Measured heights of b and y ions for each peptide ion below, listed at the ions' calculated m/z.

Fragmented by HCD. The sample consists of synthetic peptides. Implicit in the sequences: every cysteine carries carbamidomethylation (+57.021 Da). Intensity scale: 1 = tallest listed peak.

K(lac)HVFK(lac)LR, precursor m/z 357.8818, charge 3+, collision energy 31
[144.605,0.049] <y2^2+>
[169.595,0.035] <b2^2+>
[175.119,0.464] <y1>
[244.663,0.028] <y3^2+>
[288.203,1.000] <y2>
[318.197,0.086] <y4^2+>
[338.182,0.809] <b2>
[436.261,0.146] <y6^2+>
[437.251,0.655] <b3>
[449.263,0.050] <b6^2+>
[488.319,0.671] <y3>
[584.319,0.226] <b4>
[635.388,0.276] <y4>
[734.456,0.123] <y5>
[784.435,0.034] <b5>
[871.515,0.004] <y6>

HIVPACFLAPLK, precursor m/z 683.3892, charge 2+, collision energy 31
[147.113,0.314] <y1>
[251.150,1.000] <b2>
[260.197,0.091] <y2>
[339.673,0.013] <b6^2+>
[350.219,0.489] <b3>
[357.250,0.457] <y3>
[428.287,0.222] <y4>
[469.749,0.013] <b8^2+>
[508.784,0.076] <y9^2+>
[541.371,0.068] <y5>
[610.336,0.040] <b11^2+>
[678.339,0.041] <b6>
[688.439,0.030] <y6>
[825.408,0.061] <b7>
[848.470,0.047] <y7>
[919.507,0.046] <y8>
[938.492,0.097] <b8>
[1016.560,0.704] <y9>
[1106.582,0.002] <b10>
[1115.628,0.598] <y10>
[1219.666,0.057] <b11>
[1228.712,0.070] <y11>

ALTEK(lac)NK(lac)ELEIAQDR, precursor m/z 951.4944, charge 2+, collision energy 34
[175.119,0.583] <y1>
[185.128,0.292] <b2>
[286.176,0.167] <b3>
[290.146,0.205] <y2>
[418.204,0.259] <y3>
[465.251,0.035] <b7^2+>
[489.242,0.892] <y4>
[602.326,0.511] <y5>
[615.335,0.049] <b5>
[644.331,0.054] <y10^2+>
[729.378,0.043] <b6>
[731.368,0.584] <y6>
[844.452,0.620] <y7>
[929.494,0.055] <b7>
[973.495,0.814] <y8>
[1173.611,0.543] <y9>
[1287.654,1.000] <y10>
[1487.770,0.323] <y11>
[1616.813,0.082] <y12>
[1717.860,0.074] <y13>

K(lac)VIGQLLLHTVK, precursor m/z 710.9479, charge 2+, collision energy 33
[147.113,0.248] <y1>
[246.181,0.049] <y2>
[300.192,0.734] <b2>
[347.229,0.113] <y3>
[413.276,0.172] <b3>
[484.288,0.227] <y4>
[561.356,0.061] <y10^2+>
[597.372,0.156] <y5>
[710.456,0.102] <y6>
[823.540,0.122] <y7>
[951.599,0.098] <y8>
[1008.620,0.688] <y9>
[1074.667,0.067] <b9>
[1121.704,1.000] <y10>
[1220.772,0.068] <y11>

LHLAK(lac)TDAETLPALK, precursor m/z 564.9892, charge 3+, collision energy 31
[147.113,0.301] <y1>
[214.647,0.014] <y4^2+>
[251.150,0.410] <b2>
[260.197,0.179] <y2>
[271.189,0.054] <y5^2+>
[318.197,0.084] <b5^2+>
[331.234,0.067] <y3>
[364.234,0.322] <b3>
[368.721,0.052] <b6^2+>
[421.753,0.037] <y8^2+>
[426.235,0.261] <b7^2+>
[428.287,1.000] <y4>
[435.271,0.258] <b4>
[479.266,0.041] <y9^2+>
[526.275,0.086] <b9^2+>
[541.371,0.204] <y5>
[633.340,0.039] <b11^2+>
[635.388,0.307] <b5>
[642.419,0.475] <y6>
[736.435,0.044] <b6>
[771.461,0.322] <y7>
[842.498,0.120] <y8>
[851.462,0.262] <b7>
[922.499,0.188] <b8>
[957.525,0.066] <y9>
[1051.542,0.033] <b9>
[1058.573,0.019] <y10>
[1152.589,0.049] <b10>

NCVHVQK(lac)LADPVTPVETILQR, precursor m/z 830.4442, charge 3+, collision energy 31
[175.119,0.314] <y1>
[303.178,0.109] <y2>
[416.262,0.115] <y3>
[478.282,0.229] <y8^2+>
[511.208,0.053] <b4>
[528.806,0.110] <y9^2+>
[529.346,0.090] <y4>
[578.340,0.005] <y10^2+>
[610.277,0.037] <b5>
[626.867,0.043] <y11^2+>
[630.393,0.148] <y5>
[759.436,0.312] <y6>
[858.504,0.053] <y7>
[876.499,0.019] <y15^2+>
[955.557,1.000] <y8>
[1056.605,0.520] <y9>
[1155.673,0.059] <y10>
[1237.599,0.008] <b10>
[1252.726,0.172] <y11>
[1367.753,0.008] <y12>
[1438.790,0.025] <y13>